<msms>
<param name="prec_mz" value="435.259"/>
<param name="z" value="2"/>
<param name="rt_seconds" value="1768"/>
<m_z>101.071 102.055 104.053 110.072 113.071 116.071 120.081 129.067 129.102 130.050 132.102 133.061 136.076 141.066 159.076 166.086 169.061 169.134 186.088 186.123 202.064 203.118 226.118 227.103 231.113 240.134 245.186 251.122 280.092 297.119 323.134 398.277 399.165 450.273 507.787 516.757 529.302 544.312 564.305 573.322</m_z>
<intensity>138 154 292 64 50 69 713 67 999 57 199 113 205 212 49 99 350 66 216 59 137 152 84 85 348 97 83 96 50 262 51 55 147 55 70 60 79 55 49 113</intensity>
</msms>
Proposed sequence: GKVIPELN 85%
PTMs: none
Formula: C39H68N10O12
Monoisotopic mass: 868.5018 Da
Backbone bonds with an ion: 3 of 7
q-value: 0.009
Residues whose order the peaks leave open: G1-K2, V3-I4, P5-L7
Fragment matches: 102.055 [E immonium] | 133.061 [y1] | 186.123 [b2] | 398.277 [b4]

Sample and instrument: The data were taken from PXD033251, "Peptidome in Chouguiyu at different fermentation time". Species sampled: Siniperca chuatsi. Sample conditions: material: fermented fish (Chouguiyu); treatment: spontaneous fermentation; time: 8 days fermentation; extract: peptide extract (0.01 M HCl, ethanol deproteinised). No digest: the peptides were measured without adding a protease. Instrument: Q Exactive HF, HCD.